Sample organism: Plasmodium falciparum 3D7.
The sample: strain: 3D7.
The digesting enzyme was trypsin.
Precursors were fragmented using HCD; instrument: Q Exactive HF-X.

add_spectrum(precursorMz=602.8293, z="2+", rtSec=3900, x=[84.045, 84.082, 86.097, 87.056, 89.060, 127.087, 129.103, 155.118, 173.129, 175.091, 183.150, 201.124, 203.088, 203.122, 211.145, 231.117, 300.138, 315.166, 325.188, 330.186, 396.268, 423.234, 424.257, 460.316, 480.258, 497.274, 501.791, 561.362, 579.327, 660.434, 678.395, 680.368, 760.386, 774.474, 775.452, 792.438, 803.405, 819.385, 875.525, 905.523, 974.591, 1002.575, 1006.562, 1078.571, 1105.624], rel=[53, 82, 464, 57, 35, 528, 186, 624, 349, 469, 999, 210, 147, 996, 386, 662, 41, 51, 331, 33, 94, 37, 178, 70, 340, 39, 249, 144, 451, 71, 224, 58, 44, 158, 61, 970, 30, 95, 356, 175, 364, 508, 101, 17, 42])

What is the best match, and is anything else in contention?
AMPINVVGFTR
Confidence: 99%

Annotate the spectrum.
423.234,y3
480.258,y4
579.327,y5
678.395,y6
792.438,y7
905.523,y8
1002.575,y9
501.791,y9++
203.088,b2
300.138,b3
175.091,a2
325.188,int. PIN
424.257,int. PINV
86.097,imm(L/I)
87.056,imm(N)